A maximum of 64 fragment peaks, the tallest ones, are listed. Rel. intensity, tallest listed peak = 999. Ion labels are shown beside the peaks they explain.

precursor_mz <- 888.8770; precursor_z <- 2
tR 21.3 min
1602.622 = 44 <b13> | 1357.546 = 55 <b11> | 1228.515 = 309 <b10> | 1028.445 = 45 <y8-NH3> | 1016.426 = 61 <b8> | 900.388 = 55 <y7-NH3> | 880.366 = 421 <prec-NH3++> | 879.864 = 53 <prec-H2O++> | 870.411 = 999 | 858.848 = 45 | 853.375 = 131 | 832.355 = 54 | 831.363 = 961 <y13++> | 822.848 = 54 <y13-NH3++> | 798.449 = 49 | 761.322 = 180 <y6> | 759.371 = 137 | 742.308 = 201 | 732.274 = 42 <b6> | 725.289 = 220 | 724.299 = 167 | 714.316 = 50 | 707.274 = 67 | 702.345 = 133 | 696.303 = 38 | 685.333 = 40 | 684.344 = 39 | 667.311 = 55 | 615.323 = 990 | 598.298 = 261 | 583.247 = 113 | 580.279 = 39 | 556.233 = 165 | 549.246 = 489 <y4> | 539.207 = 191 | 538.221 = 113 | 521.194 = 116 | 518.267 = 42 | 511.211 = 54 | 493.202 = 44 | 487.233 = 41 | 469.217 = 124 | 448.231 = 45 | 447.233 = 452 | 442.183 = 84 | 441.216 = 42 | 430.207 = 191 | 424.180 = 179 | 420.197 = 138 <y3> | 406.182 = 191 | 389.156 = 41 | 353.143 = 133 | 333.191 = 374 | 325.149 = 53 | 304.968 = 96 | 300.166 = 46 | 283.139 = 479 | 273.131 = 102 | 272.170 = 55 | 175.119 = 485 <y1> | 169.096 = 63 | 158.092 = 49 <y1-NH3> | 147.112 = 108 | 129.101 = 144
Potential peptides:
- DGVC[Carbamidomethyl]YHQRPDENMR (confidence 90%)
Chemical formula: C71H109N25O25S2
Calculated mass: 1775.7468 Da
Mass error: -4.1 ppm
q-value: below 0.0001
Measured neutral mass: 1775.739 Da
Stretches of unproven order: G2-H6, Q7-R8, P9-D10, N12-M13

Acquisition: Sampled organism(s): Mus musculus. Experimental condition: material: male germ cells; time: round spermatids; fraction: fraction 1. The proteins had been digested by trypsin. Mass spectrometer: Q Exactive HF. Fragmentation method: HCD.